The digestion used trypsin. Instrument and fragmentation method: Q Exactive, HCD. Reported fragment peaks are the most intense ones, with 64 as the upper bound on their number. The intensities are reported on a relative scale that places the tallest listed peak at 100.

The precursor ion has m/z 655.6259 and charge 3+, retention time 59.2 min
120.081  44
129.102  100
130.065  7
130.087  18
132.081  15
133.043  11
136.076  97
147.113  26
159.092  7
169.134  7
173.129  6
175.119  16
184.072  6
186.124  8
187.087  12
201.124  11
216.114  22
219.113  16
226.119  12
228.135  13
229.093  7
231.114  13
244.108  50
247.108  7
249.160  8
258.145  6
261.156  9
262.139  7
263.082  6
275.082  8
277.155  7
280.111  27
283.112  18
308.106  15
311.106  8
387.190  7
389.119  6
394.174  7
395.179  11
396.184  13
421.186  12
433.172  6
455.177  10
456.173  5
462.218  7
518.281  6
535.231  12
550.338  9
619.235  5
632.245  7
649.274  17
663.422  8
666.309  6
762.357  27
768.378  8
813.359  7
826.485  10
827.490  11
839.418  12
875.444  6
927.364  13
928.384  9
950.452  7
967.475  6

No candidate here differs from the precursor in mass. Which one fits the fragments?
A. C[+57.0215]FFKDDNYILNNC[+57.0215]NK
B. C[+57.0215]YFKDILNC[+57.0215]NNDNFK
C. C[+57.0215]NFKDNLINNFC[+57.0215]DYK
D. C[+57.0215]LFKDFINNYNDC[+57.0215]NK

The answer is C[+57.0215]FFKDDNYILNNC[+57.0215]NK, option A. Ion types: b and y; matched: 10 for A, 1 for B, 2 for C and 4 for D.

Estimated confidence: 0.99
Interpreted peaks: {"129.102": "y1-H2O", "136.076": "imm Y", "120.081": "imm F", "762.357": "y6", "280.111": "a2", "147.113": "y1", "130.087": "y1-NH3", "649.274": "y5", "308.106": "b2", "927.364": "b7", "421.186": "y3", "535.231": "y4", "133.043": "a1", "455.177": "b3", "261.156": "y2", "632.245": "y5-NH3", "875.444": "y7"}